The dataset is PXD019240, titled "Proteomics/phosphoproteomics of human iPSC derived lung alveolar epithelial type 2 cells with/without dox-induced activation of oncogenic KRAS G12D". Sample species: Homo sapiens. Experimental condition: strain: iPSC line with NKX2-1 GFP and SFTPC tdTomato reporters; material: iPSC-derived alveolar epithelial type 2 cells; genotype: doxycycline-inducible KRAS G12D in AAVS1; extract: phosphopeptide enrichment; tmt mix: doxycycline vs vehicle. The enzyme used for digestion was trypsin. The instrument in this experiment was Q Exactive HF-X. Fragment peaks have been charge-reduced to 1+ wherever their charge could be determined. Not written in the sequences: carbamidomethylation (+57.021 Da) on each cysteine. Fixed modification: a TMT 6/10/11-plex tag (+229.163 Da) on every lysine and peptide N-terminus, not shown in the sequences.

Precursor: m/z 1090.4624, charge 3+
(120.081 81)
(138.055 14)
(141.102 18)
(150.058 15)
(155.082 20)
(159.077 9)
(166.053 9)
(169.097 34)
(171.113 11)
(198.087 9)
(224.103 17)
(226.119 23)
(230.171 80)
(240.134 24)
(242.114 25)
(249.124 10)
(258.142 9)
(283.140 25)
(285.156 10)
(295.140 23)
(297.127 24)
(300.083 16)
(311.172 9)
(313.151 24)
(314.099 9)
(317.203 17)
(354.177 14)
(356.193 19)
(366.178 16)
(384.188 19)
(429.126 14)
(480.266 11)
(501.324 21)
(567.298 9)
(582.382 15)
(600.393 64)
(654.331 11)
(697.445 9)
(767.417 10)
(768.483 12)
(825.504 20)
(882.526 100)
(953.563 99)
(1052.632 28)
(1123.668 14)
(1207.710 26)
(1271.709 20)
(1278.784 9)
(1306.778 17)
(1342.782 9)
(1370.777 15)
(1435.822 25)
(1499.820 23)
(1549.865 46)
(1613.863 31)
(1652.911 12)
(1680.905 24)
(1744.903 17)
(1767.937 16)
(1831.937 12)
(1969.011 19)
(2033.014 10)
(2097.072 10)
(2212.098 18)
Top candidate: SYSSLM(+15.99)KVENMSSNQDGNDS(+79.97)DEFM
P(correct): 0.90
Other possibilities: SYSSLM(+15.99)KVENMSS(+79.97)NQDGNDSDEFM (0.10)
The site of the modification is ambiguous.
Theoretical neutral mass: 3268.3653 Da; Bonds covered: 14 of 23; Source protein: Coiled-coil domain-containing protein 25 (CCDC25, Q86WR0); Taxon: Homo sapiens; Order taken from the database: M6-K7, S13-N14, Q15-E22
Marked peaks (best match):
m/z 120.08: imm F
m/z 150.06: y1
m/z 230.17: cleaved tag
m/z 297.13: y2
m/z 317.20: b1
m/z 480.27: b2
m/z 567.30: b3
m/z 654.33: b4
m/z 767.42: b5
m/z 1207.71: b7-CH4SO
m/z 1271.71: b7
m/z 1306.78: b8-CH4SO
m/z 1342.78: a8
m/z 1370.78: b8
m/z 1435.82: b9-CH4SO
m/z 1499.82: b9
m/z 1549.87: b10-CH4SO
m/z 1613.86: b10
m/z 1680.91: b11-CH4SO
m/z 1744.90: b11
m/z 1767.94: b12-CH4SO
m/z 1831.94: b12
m/z 1969.01: b14-CH4SO
m/z 2033.01: b14
m/z 2097.07: b15-CH4SO
m/z 2212.10: b16-CH4SO